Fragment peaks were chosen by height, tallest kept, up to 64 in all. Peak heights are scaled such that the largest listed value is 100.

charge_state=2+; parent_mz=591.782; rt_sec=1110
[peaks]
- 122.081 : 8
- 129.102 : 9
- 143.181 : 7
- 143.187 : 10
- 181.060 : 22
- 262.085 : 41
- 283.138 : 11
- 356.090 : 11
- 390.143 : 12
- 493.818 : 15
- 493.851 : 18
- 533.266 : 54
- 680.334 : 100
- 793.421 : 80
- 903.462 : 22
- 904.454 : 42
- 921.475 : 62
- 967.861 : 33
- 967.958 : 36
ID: NM(ox)QIFSQGNK, 90%
Modified residues: oxidation on M2
Molecular formula: C49H79N15O17S
Calculated monoisotopic mass: 1181.5499 Da
Share of listed intensity explained: 71%
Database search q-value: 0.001
Protein's organism: Spironucleus salmonicida
Fragment assignments: [(533.266, "y5"), (680.334, "y6 +F"), (793.421, "y7 +I"), (921.475, "y8 +Q"), (262.085, "b2 +NM(ox)"), (390.143, "b3 +Q"), (129.102, "y1-H2O"), (903.462, "y8-H2O"), (904.454, "y8-NH3")]

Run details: Organism: Spironucleus salmonicida. Sample conditions: extract: native anti-HA co-immunoprecipitation eluate. Proteins were proteolysed with trypsin. Analysis was carried out on Orbitrap Fusion Lumos.